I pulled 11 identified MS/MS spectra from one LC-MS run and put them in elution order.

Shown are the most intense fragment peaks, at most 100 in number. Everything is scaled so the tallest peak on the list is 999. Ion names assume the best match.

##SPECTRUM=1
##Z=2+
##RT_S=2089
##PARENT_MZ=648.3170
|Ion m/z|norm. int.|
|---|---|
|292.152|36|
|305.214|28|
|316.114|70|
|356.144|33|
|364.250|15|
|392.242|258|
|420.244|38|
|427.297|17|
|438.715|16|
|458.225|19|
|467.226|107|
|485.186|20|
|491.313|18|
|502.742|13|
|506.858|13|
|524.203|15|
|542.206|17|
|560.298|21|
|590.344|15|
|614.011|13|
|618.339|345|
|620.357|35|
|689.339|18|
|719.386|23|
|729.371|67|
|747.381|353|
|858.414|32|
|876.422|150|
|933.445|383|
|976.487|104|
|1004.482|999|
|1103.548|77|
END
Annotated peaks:
292.152 → y3 +VSS
392.242 → b1 +(+304.21)-S
618.339 → b3 +PE
747.381 → b4 +E
876.422 → b5 +E
933.445 → b6 +G
1004.482 → b7 +A
1103.548 → b8 +V
729.371 → b4-H2O
858.414 → b5-H2O
364.250 → a1
590.344 → a3
719.386 → a4
976.487 → a7
316.114 → int(EEG)
356.144 → int(PEE)
485.186 → int(PEEE)
542.206 → int(PEEEG)
305.214 → intact tag
Call: (+304.21)-SPEEEGAVSS
Est. probability: 99%
Not ruled out: -
Modifications: a TMTpro tag on the N-terminus | Backbone bonds with an ion: 7 of 9 | Protein match: Serine/arginine-rich splicing factor 2 (SRSF2, Q01130)

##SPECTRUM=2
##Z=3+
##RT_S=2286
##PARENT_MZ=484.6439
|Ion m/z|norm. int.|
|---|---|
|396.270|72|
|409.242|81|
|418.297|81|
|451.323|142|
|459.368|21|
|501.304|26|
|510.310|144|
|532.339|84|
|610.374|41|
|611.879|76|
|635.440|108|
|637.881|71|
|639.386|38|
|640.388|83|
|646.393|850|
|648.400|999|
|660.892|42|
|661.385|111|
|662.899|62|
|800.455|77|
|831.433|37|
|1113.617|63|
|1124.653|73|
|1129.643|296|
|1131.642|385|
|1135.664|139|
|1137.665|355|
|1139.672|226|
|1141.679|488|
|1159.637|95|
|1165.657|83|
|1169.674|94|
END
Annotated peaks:
451.323 → y1 +K(+304.21)
635.440 → y3 +LA
396.270 → y4++ +R
418.297 → b1 +(+304.21)-L
532.339 → b2 +N
661.385 → b3 +E
409.242 → b4++ +R
501.304 → b6++ +LA
800.455 → b4-NH3
Call: (+304.21)-LNERLAK(+304.21)
Est. probability: 90%
Not ruled out: -
Modifications: a TMTpro tag on the N-terminus and a TMTpro tag on K7 | Backbone bonds with an ion: 5 of 6 | Protein match: 60 kDa heat shock protein, mitochondrial (HSPD1, P10809)

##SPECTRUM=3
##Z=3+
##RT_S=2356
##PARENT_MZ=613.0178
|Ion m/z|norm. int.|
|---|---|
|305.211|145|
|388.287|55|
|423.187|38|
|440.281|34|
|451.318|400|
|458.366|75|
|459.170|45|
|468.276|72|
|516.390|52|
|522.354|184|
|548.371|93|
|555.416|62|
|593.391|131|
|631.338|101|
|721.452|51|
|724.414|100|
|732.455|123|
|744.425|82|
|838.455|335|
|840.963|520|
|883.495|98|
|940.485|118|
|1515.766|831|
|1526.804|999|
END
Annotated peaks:
451.318 → y1 +K(+304.21)
522.354 → y2 +A
593.391 → y3 +A
721.452 → y4 +Q
468.276 → b1 +(+304.21)-Y
631.338 → b2 +Y
744.425 → b3 +L
883.495 → b4-NH3
440.281 → a1
305.211 → intact tag
Call: (+304.21)-YYLRESQAAK(+304.21)
Est. probability: 99%
Not ruled out: -
Modifications: a TMTpro tag on the N-terminus and a TMTpro tag on K10 | Backbone bonds with an ion: 7 of 9 | Protein match: Sorting nexin-6 (SNX6, Q9UNH7)

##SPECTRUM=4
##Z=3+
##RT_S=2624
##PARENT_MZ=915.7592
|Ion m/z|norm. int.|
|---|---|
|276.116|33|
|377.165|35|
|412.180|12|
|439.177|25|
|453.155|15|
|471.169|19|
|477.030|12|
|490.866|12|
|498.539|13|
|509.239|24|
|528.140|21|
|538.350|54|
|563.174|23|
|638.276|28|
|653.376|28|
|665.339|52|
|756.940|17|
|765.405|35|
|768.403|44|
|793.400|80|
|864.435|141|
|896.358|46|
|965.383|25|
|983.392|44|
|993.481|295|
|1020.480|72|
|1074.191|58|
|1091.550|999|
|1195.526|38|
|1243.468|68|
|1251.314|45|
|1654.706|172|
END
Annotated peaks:
538.350 → y2 +SK(+304.21)
653.376 → y3 +D
768.403 → y4 +D
1091.550 → y7 +PPE
665.339 → b4
793.400 → b5 +Q
864.435 → b6 +A
993.481 → b7 +E
1195.526 → b9 +SD
1654.706 → b13
765.405 → a5
Call: (+304.21)-GSSEQAESDNMDVPPEDDSK(+304.21)
Est. probability: 90%
Not ruled out: -
Modifications: a TMTpro tag on the N-terminus and a TMTpro tag on K20 | Backbone bonds with an ion: 9 of 19 | Protein match: Interleukin enhancer-binding factor 3 (ILF3, Q12906)

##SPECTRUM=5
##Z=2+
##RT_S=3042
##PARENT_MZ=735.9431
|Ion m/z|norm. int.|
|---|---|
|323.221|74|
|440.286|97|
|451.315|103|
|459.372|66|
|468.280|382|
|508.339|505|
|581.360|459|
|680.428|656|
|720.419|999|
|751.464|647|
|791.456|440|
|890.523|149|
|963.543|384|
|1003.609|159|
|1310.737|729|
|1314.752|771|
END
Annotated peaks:
451.315 → y1 +K(+304.21)
508.339 → y2 +G
720.419 → y4 +PD
791.456 → y5 +A
890.523 → y6 +V
1003.609 → y7 +L
468.280 → b1 +(+304.21)-Y
581.360 → b2 +L
680.428 → b3 +V
751.464 → b4 +A
963.543 → b6 +PD
440.286 → a1
Call: (+304.21)-YLVAPDGK(+304.21)
Est. probability: 99%
Not ruled out: -
Modifications: a TMTpro tag on the N-terminus and a TMTpro tag on K8 | Backbone bonds with an ion: 6 of 7 | Protein match: Glutathione peroxidase 7 (GPX7, Q96SL4)

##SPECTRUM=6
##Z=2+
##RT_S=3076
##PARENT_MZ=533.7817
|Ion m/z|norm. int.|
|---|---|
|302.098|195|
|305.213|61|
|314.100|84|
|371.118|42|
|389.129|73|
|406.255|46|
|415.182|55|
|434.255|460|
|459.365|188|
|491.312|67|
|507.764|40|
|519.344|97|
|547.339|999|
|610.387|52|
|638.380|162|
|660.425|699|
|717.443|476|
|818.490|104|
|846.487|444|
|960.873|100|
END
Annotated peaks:
434.255 → b1 +(+304.21)-E
547.339 → b2 +I
660.425 → b3 +L
717.443 → b4 +G
846.487 → b5 +E
389.129 → y4-H2O
519.344 → a2
818.490 → a5
302.098 → int(GED)
415.182 → int(LGED)
305.213 → intact tag
Call: (+304.21)-EILGEDS
Est. probability: 98%
Not ruled out: -
Modifications: a TMTpro tag on the N-terminus | Backbone bonds with an ion: 5 of 6 | Protein match: Dual specificity mitogen-activated protein kinase kinase 3 (MAP2K3, P46734)

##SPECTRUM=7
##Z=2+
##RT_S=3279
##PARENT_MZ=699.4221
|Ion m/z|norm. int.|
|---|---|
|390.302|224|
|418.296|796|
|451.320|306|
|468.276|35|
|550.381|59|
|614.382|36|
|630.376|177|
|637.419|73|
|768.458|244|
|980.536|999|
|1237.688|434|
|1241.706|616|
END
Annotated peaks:
451.320 → y1 +K(+304.21)
550.381 → y2 +V
637.419 → y3 +S
768.458 → y4 +M
980.536 → y6 +PD
418.296 → b1 +(+304.21)-L
630.376 → b3 +PD
390.302 → a1
Call: (+304.21)-LPDMSVK(+304.21)
Est. probability: 90%
Not ruled out: -
Modifications: a TMTpro tag on the N-terminus and a TMTpro tag on K7 | Backbone bonds with an ion: 5 of 6 | Protein match: Neuroblast differentiation-associated protein AHNAK (AHNAK, Q09666)

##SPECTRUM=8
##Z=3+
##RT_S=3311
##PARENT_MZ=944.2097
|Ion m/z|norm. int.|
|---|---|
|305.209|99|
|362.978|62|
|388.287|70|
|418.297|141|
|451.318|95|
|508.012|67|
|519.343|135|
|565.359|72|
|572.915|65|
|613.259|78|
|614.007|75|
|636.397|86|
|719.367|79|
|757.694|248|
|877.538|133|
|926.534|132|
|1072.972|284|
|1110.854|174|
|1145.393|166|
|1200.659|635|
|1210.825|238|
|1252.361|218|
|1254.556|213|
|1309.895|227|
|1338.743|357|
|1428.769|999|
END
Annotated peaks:
451.318 → y1 +K(+304.21)
565.359 → y2 +N
636.397 → y3 +A
877.538 → y6 +VAA
418.297 → b1 +(+304.21)-L
519.343 → b2 +T
1200.659 → b8
1428.769 → b10 +LD
Call: (+304.21)-LTPQGQRDLDRIAGQVAAANK(+304.21)
Est. probability: 90%
Not ruled out: -
Modifications: a TMTpro tag on the N-terminus and a TMTpro tag on K21 | Backbone bonds with an ion: 8 of 20 | Protein match: Small ribosomal subunit protein eS19 (RPS19, P39019)

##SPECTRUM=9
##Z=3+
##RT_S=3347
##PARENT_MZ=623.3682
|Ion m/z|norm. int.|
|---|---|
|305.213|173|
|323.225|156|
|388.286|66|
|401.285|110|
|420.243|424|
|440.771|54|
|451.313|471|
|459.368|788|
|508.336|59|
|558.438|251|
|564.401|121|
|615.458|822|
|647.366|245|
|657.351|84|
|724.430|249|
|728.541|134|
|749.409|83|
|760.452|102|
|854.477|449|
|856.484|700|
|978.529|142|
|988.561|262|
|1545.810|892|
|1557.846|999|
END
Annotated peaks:
451.313 → y1 +K(+304.21)
564.401 → y2 +I
724.430 → y3 +C(+57.02)
440.771 → y4++ +R
420.243 → b1 +(+304.21)-D
647.366 → b3 +LN
760.452 → b4 +L
988.561 → b6 +LD
978.529 → y5-NH3
305.213 → intact tag
Call: (+304.21)-DLNLLDRC(+57.02)IK(+304.21)
Est. probability: 99%
Not ruled out: -
Modifications: a TMTpro tag on the N-terminus, carbamidomethylation on C8 and a TMTpro tag on K10 | Backbone bonds with an ion: 7 of 9 | Protein match: Lanosterol 14-alpha demethylase (CYP51A1, Q16850)

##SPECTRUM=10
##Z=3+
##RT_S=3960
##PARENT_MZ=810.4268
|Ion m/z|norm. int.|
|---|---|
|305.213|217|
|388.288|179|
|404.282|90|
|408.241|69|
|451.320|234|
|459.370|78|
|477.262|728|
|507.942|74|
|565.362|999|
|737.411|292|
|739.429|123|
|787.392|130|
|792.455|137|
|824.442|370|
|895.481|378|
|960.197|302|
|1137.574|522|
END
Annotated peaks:
451.320 → y1 +K(+304.21)
565.362 → y2 +N
737.411 → y4 +GD
824.442 → y5 +S
895.481 → y6 +A
477.262 → b2 +(+304.21)-GD
787.392 → b4 +YF
305.213 → intact tag
Call: (+304.21)-GDYFRYLSEVASGDNK(+304.21)
Est. probability: 90%
Not ruled out: -
Modifications: a TMTpro tag on the N-terminus and a TMTpro tag on K16 | Backbone bonds with an ion: 7 of 15 | Protein match: 14-3-3 protein beta/alpha (YWHAB, P31946)

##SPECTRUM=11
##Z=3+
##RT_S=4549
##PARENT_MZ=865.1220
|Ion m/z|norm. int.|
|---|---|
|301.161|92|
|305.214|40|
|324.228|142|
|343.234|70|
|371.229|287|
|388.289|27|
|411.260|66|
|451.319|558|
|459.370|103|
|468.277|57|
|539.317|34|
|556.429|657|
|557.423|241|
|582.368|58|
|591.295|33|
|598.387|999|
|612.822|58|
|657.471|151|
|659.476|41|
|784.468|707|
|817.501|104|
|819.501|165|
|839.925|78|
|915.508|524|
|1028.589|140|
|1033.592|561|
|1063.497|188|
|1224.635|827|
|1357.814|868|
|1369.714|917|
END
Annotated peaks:
451.319 → y1 +K(+304.21)
598.387 → y2 +F
784.468 → y3 +W
915.508 → y4 +M
1028.589 → y5 +I
1369.714 → y8 +PDE
1224.635 → b8
612.822 → b8++
839.925 → b12++
1063.497 → b15-NH3++
305.214 → intact tag
Call: (+304.21)-MREFGIADPDEIMWFK(+304.21)
Est. probability: 90%
Not ruled out: -
Modifications: a TMTpro tag on the N-terminus and a TMTpro tag on K16 | Backbone bonds with an ion: 6 of 15 | Protein match: Peroxisomal acyl-coenzyme A oxidase 1 (ACOX1, Q15067)

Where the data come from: In terms of species, the sample is from Homo sapiens. The study asks how cancer-associated fibroblasts make EML4-ALK-driven non-small cell lung cancer cells resistant to ALK kinase inhibitors. Cell-type-specific labelling with amino acid precursors (CTAP) was combined with TMTpro 16-plex expression proteomics to compare cancer cells in monoculture and in coculture with fibroblasts, treated with vehicle (DMSO) or an ALK inhibitor, with 4 replicates each. All runs here are high-pH fractions of one multiplexed pool. Conditions of this sample: run type: fraction series; extract: whole proteome (no phospho-enrichment); tmt channels: vehicle (DMSO) or ALK inhibitor (AL1), monoculture or coculture with fibroblasts, 4 replicates each; fraction: 19. The proteins were cleaved with trypsin. Note that the instrument was Q Exactive.